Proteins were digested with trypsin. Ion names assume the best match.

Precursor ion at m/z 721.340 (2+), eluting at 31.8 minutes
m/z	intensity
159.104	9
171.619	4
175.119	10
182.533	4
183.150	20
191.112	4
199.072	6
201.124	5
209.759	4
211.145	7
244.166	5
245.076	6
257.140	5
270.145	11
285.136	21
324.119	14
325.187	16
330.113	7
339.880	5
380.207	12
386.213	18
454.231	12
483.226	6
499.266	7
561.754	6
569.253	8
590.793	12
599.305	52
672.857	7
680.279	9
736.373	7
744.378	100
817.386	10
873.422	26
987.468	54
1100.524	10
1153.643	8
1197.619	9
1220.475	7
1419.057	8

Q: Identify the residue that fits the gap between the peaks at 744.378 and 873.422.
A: The spacing comes out at 129.044. That corresponds to glutamate (E), residue mass 129.043.

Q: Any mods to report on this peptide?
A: Modifications to report: none.

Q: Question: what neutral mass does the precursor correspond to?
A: Take the m/z, subtract 1.00728, multiply what remains by 2, and you get 1440.665 Da.

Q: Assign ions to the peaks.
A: y6 744.378; y8 987.468; y10++ 599.305; y7 873.422; int(PL-CO) 183.150; y3 386.213; int(PLN) 325.187; b3-H2O 324.119; y10-NH3++ 590.793; int(PLNE) 454.231; y1 175.119; b6-H2O 680.279; b5 569.253; int(PL) 211.145; y4-NH3 483.226; b2 245.076

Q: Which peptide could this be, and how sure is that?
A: EDPLNEPFNPNR
Assignment confidence: confident
Could also be: -

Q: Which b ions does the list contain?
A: b2 and b5.

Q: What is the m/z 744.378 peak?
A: The signal at m/z 744.378 corresponds to y6, namely the last 6 residues (PFNPNR), charge 1+.